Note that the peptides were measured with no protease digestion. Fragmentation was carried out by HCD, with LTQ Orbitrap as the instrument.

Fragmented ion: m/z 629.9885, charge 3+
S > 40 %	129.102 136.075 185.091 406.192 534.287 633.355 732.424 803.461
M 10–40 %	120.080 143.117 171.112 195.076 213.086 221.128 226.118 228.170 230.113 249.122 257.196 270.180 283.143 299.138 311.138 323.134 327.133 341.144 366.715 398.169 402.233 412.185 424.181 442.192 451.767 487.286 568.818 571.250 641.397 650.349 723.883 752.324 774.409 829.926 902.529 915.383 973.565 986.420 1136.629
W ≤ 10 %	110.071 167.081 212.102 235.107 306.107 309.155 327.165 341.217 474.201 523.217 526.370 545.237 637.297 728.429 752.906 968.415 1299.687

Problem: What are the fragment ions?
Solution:
ion	m/z
y4	406.192
y5 +K	534.287
y6 +V	633.355
y7 +V	732.424
y7++	366.715
y8 +A	803.461
y8++	402.233
y9 +V	902.529
y9++	451.767
y10 +A	973.565
y10++	487.286
y11 +Y	1136.629
y11++	568.818
y12 +Y	1299.687
y12++	650.349
y13++ +F	723.883
y14++ +T	774.409
b2 +DP	213.086
b3 +Q	341.144
b4 +T	442.192
b6 +FY	752.324
b7 +Y	915.383
b8 +A	986.420
y15-NH3++	829.926
b2-H2O	195.076
b3-H2O	323.134
b4-H2O	424.181
b5-H2O	571.250
b8-H2O	968.415
a2	185.091
internal-AV-CO	143.117
internal-AV	171.112
internal-QT-H2O	212.102
internal-TF-CO	221.128
internal-PQ	226.118
internal-VK	228.170
internal-QT	230.113
internal-YA	235.107
internal-TF	249.122
internal-KK	257.196
internal-VAV	270.180
internal-FY-CO	283.143
internal-YY-CO	299.138
internal-PQT-H2O	309.155
internal-FY	311.138
internal-YY	327.133
internal-PQT	327.165
internal-AVAV	341.217
internal-YYA	398.169
internal-TFY	412.185
internal-FYY	474.201
internal-FYYA	545.237
internal-PQTFY	637.297
imm F	120.080
imm Y	136.075

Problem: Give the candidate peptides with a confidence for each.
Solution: DPQTFYYAVAVVKKDSG [confident]